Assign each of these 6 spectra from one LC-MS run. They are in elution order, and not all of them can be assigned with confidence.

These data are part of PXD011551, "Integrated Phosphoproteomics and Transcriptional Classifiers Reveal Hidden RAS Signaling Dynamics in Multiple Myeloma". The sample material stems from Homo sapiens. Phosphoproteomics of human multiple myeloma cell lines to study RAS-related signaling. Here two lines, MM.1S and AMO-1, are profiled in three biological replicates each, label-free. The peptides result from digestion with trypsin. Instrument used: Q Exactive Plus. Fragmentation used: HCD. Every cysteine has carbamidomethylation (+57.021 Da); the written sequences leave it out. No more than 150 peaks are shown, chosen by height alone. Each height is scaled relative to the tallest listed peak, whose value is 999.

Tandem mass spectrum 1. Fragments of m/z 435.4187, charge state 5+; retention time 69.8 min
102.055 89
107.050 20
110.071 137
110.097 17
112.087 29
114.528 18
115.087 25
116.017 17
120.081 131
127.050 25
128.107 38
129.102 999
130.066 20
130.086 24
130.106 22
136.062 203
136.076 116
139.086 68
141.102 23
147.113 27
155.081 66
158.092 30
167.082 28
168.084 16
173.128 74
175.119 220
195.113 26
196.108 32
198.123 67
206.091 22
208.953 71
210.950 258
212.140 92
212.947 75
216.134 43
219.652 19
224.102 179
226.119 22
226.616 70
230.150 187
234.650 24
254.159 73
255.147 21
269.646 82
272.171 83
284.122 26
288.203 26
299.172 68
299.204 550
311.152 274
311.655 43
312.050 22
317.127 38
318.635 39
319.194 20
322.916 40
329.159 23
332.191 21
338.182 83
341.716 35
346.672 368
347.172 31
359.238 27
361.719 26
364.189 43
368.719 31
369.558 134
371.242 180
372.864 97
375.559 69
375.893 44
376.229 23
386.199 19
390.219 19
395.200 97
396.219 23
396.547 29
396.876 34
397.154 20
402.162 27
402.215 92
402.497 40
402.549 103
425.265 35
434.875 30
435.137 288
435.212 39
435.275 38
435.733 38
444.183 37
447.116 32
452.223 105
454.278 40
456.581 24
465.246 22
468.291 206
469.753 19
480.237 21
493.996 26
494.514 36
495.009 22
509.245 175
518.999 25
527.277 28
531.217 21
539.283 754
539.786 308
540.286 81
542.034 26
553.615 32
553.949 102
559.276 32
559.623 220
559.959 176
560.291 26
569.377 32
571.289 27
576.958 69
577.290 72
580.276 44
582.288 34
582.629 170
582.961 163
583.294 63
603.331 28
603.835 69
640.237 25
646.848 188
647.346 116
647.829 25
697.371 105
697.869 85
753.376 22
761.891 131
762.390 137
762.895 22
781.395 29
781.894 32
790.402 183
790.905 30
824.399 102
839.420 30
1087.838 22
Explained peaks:
102.055 imm(E)
112.087 imm(R-NH3)
120.081 imm(F)
136.076 imm(Y)
158.092 y1-NH3+
173.128 a2+
175.119 y1+
226.616 y4++
284.122 internal PGE
338.182 y2+
395.200 y3+
402.549 y11+++
452.223 y4+
465.246 y13+++
509.245 y5+
527.277 y15+++
539.283 y10++
539.786 y10++ iso1
540.286 y10++ iso2
559.623 y16+++
559.959 y16+++ iso1
560.291 y16+++ iso2
580.276 y6+
603.331 y11++
603.835 y11++ iso1
646.848 y12++
647.346 y12++ iso1
697.371 y13++
697.869 y13++ iso1
753.376 y14-NH3++
761.891 y14++
762.390 y14++ iso1
762.895 y14++ iso2
781.395 y15-H2O++
781.894 y15-NH3++
790.402 y15++
790.905 y15++ iso1
824.399 y8+
Assignment: VTKS(+79.97)PGETSKPRPFAGGGYR as its M+1 isotope, 0.85 / VT(+79.97)KSPGETSKPRPFAGGGYR as its M+1 isotope, 0.10
The fragments leave the site open.

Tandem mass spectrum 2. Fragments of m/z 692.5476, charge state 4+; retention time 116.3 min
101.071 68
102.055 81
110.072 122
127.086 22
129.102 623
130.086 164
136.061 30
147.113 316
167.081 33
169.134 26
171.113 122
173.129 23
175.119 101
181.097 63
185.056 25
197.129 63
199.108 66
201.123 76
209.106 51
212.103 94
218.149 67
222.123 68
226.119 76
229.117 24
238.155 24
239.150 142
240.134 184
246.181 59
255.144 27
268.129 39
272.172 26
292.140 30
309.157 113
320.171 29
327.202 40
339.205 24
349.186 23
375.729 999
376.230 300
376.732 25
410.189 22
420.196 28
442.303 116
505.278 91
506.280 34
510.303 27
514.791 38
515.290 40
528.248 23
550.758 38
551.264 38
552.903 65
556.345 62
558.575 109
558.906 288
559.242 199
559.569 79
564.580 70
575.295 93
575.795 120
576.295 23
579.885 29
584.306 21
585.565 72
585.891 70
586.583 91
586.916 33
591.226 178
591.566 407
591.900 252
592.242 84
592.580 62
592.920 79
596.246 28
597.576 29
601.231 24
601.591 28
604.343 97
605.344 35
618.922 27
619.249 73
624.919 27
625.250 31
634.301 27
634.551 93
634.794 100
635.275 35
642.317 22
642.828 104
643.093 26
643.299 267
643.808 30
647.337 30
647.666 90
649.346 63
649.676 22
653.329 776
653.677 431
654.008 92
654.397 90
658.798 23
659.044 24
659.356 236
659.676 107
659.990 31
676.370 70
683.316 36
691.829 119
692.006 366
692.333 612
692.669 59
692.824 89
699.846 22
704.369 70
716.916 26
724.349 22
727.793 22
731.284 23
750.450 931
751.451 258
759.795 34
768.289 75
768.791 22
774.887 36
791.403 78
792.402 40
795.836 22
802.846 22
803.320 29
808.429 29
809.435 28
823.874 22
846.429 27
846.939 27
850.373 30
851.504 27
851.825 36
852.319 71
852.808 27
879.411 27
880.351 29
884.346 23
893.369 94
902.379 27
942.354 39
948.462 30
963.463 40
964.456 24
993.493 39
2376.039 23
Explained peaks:
101.071 a1+
102.055 imm(E)
110.072 imm(H)
129.102 y1-H2O+
130.086 y1-NH3+
147.113 y1+
173.129 y3++
239.150 b2-H2O+
240.134 b2-NH3+
246.181 y2+
309.157 internal PPN
327.202 y6++
375.729 y7++
376.230 y7++ iso1
376.732 y7++ iso2
442.303 y4+
505.278 internal PPNPV
506.280 internal PPNPV iso1
556.345 y5+
604.343 internal PPNPVV
605.344 internal PPNPVV iso1
727.793 b13-H3PO4++
750.450 y7+
751.451 y7+ iso1
851.504 y8+
Assignment: QKSNS(+79.97)QSDSHDEEVS(+79.97)PTPPNPVVK as its M+1 isotope, 0.25 / QKS(+79.97)NSQSDSHDEEVS(+79.97)PTPPNPVVK as its M+1 isotope, 0.15 / QKSNSQS(+79.97)DSHDEEVS(+79.97)PTPPNPVVK as its M+1 isotope, 0.10 / QKSNSQSDS(+79.97)HDEEVS(+79.97)PTPPNPVVK as its M+1 isotope, 0.10 / another sequence or form, 0.40
The fragments leave the site open.

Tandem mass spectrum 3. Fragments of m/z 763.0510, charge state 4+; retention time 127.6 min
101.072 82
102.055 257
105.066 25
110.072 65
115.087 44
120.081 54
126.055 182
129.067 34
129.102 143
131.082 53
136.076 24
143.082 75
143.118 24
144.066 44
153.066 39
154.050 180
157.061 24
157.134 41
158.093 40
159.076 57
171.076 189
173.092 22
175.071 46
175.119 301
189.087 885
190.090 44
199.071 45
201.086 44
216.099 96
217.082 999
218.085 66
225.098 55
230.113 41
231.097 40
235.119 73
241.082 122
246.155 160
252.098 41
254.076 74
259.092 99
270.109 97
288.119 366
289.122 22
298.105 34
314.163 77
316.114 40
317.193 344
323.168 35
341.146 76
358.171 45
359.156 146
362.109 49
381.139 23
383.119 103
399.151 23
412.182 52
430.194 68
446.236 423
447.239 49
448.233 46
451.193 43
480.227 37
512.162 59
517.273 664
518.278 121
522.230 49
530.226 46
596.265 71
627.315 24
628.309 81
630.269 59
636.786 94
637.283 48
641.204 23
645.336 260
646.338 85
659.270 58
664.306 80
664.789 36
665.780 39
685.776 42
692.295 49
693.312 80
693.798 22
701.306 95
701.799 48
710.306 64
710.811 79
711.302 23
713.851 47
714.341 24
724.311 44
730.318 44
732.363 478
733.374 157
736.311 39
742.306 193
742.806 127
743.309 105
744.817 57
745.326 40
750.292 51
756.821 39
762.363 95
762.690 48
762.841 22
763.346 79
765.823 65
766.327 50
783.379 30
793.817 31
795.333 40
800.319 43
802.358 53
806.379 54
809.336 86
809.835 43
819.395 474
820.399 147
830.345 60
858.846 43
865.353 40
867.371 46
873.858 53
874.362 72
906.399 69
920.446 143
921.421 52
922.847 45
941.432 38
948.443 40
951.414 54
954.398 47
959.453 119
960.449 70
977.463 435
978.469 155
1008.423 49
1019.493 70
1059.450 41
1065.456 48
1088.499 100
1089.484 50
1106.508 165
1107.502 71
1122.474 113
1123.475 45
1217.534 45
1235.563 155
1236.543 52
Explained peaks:
101.072 imm(Q)
102.055 imm(E)
110.072 imm(H)
115.087 internal AA-CO
129.067 internal AG
131.082 internal GT-CO
143.082 internal AA
157.061 internal SS-H2O
158.093 y1-NH3+
159.076 internal GT
173.092 internal EA-CO
175.071 internal SS
175.119 y1+
189.087 a2+
190.090 a2+ iso1
199.071 b2-H2O+
201.086 internal EA
216.099 internal SQ
217.082 b2+
218.085 b2+ iso1
231.097 internal EE-CO
235.119 internal PH
241.082 internal EE-H2O
246.155 y2+
259.092 internal EE
270.109 b3-H2O+
288.119 b3+
289.122 b3+ iso1
298.105 internal EEG-H2O
314.163 y6-H2O++
316.114 internal EEG
317.193 y3+
323.168 y6++
341.146 b4-H2O+
358.171 y7-NH3++
359.156 b4+
412.182 b5-H2O+
430.194 b5+
446.236 y4+
447.239 y4+ iso1
451.193 internal PHTD
480.227 y10-H2O++
517.273 y5+
518.278 y5+ iso1
522.230 internal PHTDA
627.315 y6-H2O+
628.309 y6-NH3+
645.336 y6+
646.338 y6+ iso1
664.306 b7+
732.363 y7+
819.395 y8+
820.399 y8+ iso1
920.446 y9+
922.847 b19-H3PO4++
951.414 b10+
959.453 y10-H2O+
960.449 y10-H2O+ iso1
977.463 y10+
978.469 y10+ iso1
1065.456 b12+
1088.499 y11-H2O+
1089.484 y11-NH3+
1106.508 y11+
1122.474 b13+
1123.475 b13+ iso1
1235.563 b14+
Assignment: SEAAAPHTDAGGGLS(+79.97)S(+79.97)DEEEGTSSQAEAAR as its M+1 isotope, 0.99

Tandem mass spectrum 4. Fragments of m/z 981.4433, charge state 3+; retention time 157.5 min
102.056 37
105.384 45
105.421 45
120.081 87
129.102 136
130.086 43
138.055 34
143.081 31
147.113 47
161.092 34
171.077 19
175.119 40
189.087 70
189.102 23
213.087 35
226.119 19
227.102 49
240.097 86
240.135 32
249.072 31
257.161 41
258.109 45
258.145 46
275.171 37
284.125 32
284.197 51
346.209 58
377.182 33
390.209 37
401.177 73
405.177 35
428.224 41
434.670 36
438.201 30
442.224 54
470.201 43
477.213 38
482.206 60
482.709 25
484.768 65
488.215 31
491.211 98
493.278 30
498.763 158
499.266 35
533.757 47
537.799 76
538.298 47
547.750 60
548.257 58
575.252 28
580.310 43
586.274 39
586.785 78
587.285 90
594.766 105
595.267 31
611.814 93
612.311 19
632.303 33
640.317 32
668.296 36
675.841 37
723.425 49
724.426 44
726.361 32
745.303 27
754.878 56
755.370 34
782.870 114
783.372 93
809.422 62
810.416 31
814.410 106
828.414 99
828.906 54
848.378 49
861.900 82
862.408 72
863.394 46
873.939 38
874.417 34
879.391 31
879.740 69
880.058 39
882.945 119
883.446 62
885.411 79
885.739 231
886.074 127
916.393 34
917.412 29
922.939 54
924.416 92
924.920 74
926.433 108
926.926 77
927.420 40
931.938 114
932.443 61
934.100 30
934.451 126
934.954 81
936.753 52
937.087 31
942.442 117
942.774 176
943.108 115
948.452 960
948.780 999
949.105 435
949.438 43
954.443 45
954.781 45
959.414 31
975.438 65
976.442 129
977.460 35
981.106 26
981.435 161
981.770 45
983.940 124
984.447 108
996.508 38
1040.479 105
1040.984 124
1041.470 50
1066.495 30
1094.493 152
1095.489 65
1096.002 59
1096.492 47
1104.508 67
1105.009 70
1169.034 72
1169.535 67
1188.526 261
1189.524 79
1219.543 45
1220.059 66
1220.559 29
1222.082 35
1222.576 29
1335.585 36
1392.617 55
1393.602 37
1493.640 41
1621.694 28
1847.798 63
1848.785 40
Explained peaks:
102.056 imm(E)
120.081 imm(F)
175.119 y1+
213.087 internal PD
227.102 internal PE
240.097 internal EGA-H2O
240.135 internal GSL-H2O
258.109 internal EGA
258.145 internal GSL
284.125 internal PEG
377.182 internal ATGF
390.209 y3+
401.177 b3+
434.670 b7++
442.224 b8-H3PO4++
470.201 b4-H3PO4+
482.206 b8-H2O++
482.709 b8-H2O++ iso1
488.215 internal FPDQ
491.211 b8++
498.763 b9-H3PO4++
499.266 b9-H3PO4++ iso1
547.750 b9++
587.285 b10-H2O++
594.766 y11++
595.267 y11++ iso1
611.814 b11-H3PO4++
612.311 b11-H3PO4++ iso1
640.317 b12-H3PO4++
668.296 y12++
675.841 b13-H3PO4++
726.361 b14-H3PO4++
754.878 b15-H3PO4++
828.414 b16-H3PO4++
848.378 y8+
917.412 b17-NH3++
924.416 y18++
924.920 y18++ iso1
934.451 b18-H3PO4++
934.954 b18-H3PO4++ iso1
948.452 p-H3PO4+++
948.780 p-H3PO4+++ iso1
959.414 y9-NH3+
975.438 p-NH3+++
976.442 y9+
981.106 p+++
981.435 p+++ iso1
981.770 p+++ iso2
996.508 b9-H3PO4+
1066.495 a9+
1094.493 b9+
1095.489 b9+ iso1
1096.492 b9+ iso2
1188.526 y11+
1189.524 y11+ iso1
1222.082 y24-H3PO4++
1222.576 y24-H3PO4++ iso1
1335.585 y12+
1392.617 y13+
1493.640 y14+
1621.694 y16+
1847.798 y18+
Assignment: REDS(+79.97)RGSLIPEGATGFPDQGNTGENTR as its M+1 isotope, 0.55 / REDSRGS(+79.97)LIPEGATGFPDQGNTGENTR as its M+1 isotope, 0.45
The fragments leave the site open.

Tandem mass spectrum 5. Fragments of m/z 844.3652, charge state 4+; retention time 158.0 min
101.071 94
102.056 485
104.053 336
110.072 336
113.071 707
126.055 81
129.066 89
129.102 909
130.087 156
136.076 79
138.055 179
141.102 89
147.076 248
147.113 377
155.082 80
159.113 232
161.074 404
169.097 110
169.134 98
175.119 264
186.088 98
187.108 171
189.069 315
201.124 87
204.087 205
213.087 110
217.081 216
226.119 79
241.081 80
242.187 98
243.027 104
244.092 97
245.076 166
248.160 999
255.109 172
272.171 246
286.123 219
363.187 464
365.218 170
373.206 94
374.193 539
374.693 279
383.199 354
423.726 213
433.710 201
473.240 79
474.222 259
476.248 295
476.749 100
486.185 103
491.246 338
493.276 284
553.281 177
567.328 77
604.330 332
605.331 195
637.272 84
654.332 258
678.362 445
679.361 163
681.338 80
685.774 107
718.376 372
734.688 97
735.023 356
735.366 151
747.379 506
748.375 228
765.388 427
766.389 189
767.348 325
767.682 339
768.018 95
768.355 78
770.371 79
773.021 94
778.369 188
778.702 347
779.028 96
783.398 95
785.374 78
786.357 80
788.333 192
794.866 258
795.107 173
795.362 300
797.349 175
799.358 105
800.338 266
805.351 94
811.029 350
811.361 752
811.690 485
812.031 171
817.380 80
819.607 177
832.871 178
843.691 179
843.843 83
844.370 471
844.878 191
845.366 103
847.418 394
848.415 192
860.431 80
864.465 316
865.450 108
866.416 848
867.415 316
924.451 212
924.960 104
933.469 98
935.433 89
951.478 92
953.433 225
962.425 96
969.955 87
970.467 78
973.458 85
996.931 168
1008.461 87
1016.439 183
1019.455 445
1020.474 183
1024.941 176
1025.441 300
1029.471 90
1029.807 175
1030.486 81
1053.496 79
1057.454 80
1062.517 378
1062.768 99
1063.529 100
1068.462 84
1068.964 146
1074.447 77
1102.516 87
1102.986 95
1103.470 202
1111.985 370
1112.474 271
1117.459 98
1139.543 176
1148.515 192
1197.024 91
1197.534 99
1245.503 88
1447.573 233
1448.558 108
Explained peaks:
101.071 imm(Q)
102.056 imm(E)
104.053 imm(M)
129.102 y1-H2O+
130.087 y1-NH3+
147.113 y1+
161.074 a2+
189.069 b2+
248.160 y2+
286.123 b3+
363.187 y3+
365.218 internal PPGL
473.240 y4-H2O+
474.222 y4-NH3+
491.246 y4+
493.276 internal PPGLQ
553.281 b6+
604.330 y5+
605.331 y5+ iso1
681.338 b7+
718.376 y6+
788.333 y14-H2O++
797.349 y14++
847.418 y7+
848.415 y7+ iso1
866.416 b9+
867.415 b9+ iso1
935.433 b10-H2O+
953.433 b10+
962.425 y8+
1019.455 y9+
1024.941 y19-H3PO4++
1025.441 y19-H3PO4++ iso1
1068.462 y20-H3PO4++
1068.964 y20-H3PO4++ iso1
1111.985 y21-H3PO4++
1117.459 y20++
1139.543 b12+
1148.515 y10+
1245.503 y11-H2O+
1447.573 y13-H2O+
1448.558 y13-NH3+
Assignment: GMPPGLQGQSVSSGSS(+79.97)EIKSDDEGDENLQDTK as its M+2 isotope, 0.40 / GMPPGLQGQSVSSGS(+79.97)SEIKSDDEGDENLQDTK as its M+2 isotope, 0.35 / GMPPGLQGQSVSSGSSEIKS(+79.97)DDEGDENLQDTK as its M+2 isotope, 0.20
The fragments leave the site open.

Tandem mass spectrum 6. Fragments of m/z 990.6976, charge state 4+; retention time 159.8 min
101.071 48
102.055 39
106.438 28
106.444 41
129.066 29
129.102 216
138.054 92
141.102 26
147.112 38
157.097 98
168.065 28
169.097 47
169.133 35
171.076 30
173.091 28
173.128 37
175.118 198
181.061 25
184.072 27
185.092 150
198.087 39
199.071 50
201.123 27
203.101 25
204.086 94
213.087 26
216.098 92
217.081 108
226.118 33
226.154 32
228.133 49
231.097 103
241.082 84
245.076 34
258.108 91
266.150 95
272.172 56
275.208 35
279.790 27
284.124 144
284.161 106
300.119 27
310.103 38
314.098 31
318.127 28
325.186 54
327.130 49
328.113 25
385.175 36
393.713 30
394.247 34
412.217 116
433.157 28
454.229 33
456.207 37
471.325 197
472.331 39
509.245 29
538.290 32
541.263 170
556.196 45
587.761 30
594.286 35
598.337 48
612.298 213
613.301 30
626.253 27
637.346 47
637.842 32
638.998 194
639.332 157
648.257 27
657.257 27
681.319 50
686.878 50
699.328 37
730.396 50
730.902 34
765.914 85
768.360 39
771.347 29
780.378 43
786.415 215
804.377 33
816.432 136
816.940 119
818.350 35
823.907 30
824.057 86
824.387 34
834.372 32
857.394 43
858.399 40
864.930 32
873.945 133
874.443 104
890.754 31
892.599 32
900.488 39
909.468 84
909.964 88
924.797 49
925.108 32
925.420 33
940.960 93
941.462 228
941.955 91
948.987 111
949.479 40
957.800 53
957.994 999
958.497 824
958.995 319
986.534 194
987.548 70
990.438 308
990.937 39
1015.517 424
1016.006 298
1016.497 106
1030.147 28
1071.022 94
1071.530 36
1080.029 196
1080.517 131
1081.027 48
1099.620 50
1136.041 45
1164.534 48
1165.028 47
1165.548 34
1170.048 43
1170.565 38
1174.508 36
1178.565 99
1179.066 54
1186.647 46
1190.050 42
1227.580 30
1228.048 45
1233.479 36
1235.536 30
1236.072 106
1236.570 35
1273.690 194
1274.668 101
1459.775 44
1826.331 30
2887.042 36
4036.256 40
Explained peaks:
101.071 imm(Q)
102.055 imm(E)
141.102 internal PA-CO
157.097 a2+
169.097 internal PA
173.091 internal AT
173.128 internal SL-CO
175.118 y1+
185.092 b2+
198.087 internal TN-H2O
199.071 internal TD-H2O
201.123 internal SL
213.087 internal DP
216.098 internal TN
217.081 internal TD
228.133 internal VQ
245.076 internal ED
258.108 internal QE
266.150 b3-H2O+
284.124 internal DPA
284.161 b3+
300.119 internal TDT-H2O
318.127 internal TDT
325.186 internal PVQ
393.713 y7++
412.217 b4+
433.157 internal TDTD
454.229 internal PVQE
456.207 internal PADTA
541.263 b5+
594.286 b6-H2O+
598.337 y5+
612.298 b6+
613.301 b6+ iso1
637.346 y12++
637.842 y12++ iso1
638.998 y19+++
639.332 y19+++ iso1
681.319 b7-H2O+
686.878 y13++
699.328 b7+
730.396 y14++
730.902 y14++ iso1
765.914 y15++
768.360 b8-H2O+
786.415 y7+
816.432 y16++
816.940 y16++ iso1
857.394 b9+
858.399 b9+ iso1
864.930 y17-H2O++
873.945 y17++
874.443 y17++ iso1
909.468 y18++
909.964 y18++ iso1
948.987 y19-H2O++
957.994 y19++
958.497 y19++ iso1
958.995 y19++ iso2
986.534 y9+
1015.517 y20++
1071.022 y21-H2O++
1071.530 y21-H2O++ iso1
1080.029 y21++
1099.620 y10+
1174.508 b12+
1178.565 y23-H3PO4++
1179.066 y23-H3PO4++ iso1
1186.647 y11+
1273.690 y12+
1459.775 y14+
Assignment: SPVQEASSATDTDTNS(+79.97)QEDPADTASVSSLSLSTGHTKR as its M+2 isotope, 0.75 / SPVQEASSATDTDTN(+0.98)S(+79.97)QEDPADTASVSSLSLSTGHTKR as its M+1 isotope, 0.10 / SPVQEASSATDTDT(+79.97)NSQEDPADTASVSSLSLSTGHTKR as its M+2 isotope, 0.05